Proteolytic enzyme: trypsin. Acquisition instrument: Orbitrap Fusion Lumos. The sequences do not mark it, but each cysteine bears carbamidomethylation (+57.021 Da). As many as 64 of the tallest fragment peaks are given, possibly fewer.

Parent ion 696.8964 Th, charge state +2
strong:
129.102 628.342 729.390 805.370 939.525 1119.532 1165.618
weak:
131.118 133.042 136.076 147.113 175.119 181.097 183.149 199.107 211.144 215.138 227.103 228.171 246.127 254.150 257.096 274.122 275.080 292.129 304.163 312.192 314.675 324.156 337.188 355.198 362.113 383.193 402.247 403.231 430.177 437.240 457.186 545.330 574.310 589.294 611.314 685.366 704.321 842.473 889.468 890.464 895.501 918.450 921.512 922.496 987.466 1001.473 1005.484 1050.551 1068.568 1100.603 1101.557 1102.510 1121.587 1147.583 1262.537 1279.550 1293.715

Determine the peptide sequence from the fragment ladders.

The precursor m/z of 696.8964 at charge 2+ translates to a neutral mass of 1391.778 Da.

The y-ion series, read from the C-terminus, with a start of 19.018 (water plus a proton):
y1 175.119: +156.101 = R
y3 402.247: +227.128 = a mass that would fit A + R, or L/I + N, or Q + V
y5 628.342: +226.095 = a mass that would fit E + P
y6 729.390: +101.048 = T
y7 842.473: +113.083 = L/I
y8 939.525: +97.052 = P
y9 1068.568: +129.043 = E
y10 1165.618: +97.050 = P
y11 1293.715: +128.097 = K
Interval from the last y ion to the full peptide (MH+): 99.07 = V

These singly charged ions give only part of the sequence: VKPEPLT{226.095}{227.128}R. L = Leu or Ile.

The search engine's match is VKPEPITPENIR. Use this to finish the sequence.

226.095: PE, 226.095 by calculation
227.128: NI, 227.127 by calculation
Peptide mass: 1391.777 Da (calculated).

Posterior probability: 99%
Identified fragments:
175.119	y1
402.247	y3
628.342	y5
729.390	y6
842.473	y7
939.525	y8
1068.568	y9
1165.618	y10
1293.715	y11
228.171	b2
611.314	y5-NH3
921.512	y8-H2O
922.496	y8-NH3
1050.551	y9-H2O
574.310	y10-H2O^2
211.144	b2-NH3
437.240	b4-NH3
181.097	int(TP-H2O)
199.107	int(TP)
215.138	int(IT)
227.103	int(PE)
312.192	int(PIT)
324.156	int(PEP)
337.188	int(KPE-H2O)
355.198	int(KPE)
Likely co-fragmented peptide: ICNSLTDGEVER (2+, m/z 696.82): b2 274.122, y2 304.163, y3 403.231, y5 589.294, y6 704.321, y7 805.370, y8 918.450, y9 1005.484, y10 1119.532, y11 1279.550